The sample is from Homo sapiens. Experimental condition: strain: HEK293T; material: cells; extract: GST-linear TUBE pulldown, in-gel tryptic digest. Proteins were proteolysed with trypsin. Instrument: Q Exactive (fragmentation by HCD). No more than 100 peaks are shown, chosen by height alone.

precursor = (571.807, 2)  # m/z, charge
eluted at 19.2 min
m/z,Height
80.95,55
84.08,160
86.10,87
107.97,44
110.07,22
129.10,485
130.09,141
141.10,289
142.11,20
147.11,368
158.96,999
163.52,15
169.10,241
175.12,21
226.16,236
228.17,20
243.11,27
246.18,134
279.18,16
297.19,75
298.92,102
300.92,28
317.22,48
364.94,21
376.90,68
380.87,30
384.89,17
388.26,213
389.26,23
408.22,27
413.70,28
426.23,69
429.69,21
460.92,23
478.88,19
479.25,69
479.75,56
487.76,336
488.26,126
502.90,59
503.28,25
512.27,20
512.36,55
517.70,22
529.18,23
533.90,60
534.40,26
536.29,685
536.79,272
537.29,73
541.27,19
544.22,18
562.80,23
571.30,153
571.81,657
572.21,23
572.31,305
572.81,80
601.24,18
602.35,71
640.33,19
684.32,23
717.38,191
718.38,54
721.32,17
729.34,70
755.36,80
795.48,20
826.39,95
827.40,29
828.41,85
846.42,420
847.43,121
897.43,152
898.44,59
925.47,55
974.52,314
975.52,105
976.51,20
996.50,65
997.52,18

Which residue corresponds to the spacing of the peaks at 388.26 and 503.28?
The two peaks differ by 115.02; this matches aspartate (D), residue mass 115.03.

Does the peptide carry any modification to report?
No reportable modification.

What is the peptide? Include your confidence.
APKEDVDAAVK (very strong, 99%)

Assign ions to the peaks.
immonium K-NH3	84.08
y1-H2O	129.10
y1-NH3	130.09
a2	141.10
a2+i	142.11
y1	147.11
b2	169.10
int. PK	226.16
y2-H2O	228.17
y2	246.18
b3-H2O	279.18
b3	297.19
y3	317.22
y4	388.26
y4+i	389.26
b4-H2O	408.22
b8²⁺	413.70
b4	426.23
y9-NH3²⁺	479.25
y9-NH3²⁺+i	479.75
y9²⁺	487.76
y9²⁺+i	488.26
y5	503.28
y10²⁺	536.29
y10²⁺+i	536.79
y10²⁺+2i	537.29
b5	541.27
p-H2O²⁺	562.80
p²⁺	571.81
p²⁺+i	572.31
p²⁺+2i	572.81
y6	602.35
b6	640.33
int. PKEDVD	684.32
y7	717.38
y7+i	718.38
b7	755.36
b8	826.39
b8+i	827.40
y8-H2O	828.41
y8	846.42
y8+i	847.43
b9	897.43
b9+i	898.44
y9	974.52
y9+i	975.52
y9+2i	976.51
b10	996.50

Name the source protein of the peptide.
Bifunctional glutamate/proline--tRNA ligase (EPRS1, P07814), residues 772 to 782.

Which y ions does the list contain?
y1, y2, y3, y4, y5, y6, y7, y8, y9 and y10.

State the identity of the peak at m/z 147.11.
Ion: y1. m/z: 147.11. Corresponds to the last residue (K), charge 1+.

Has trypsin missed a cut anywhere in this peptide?
n = 1; after K3.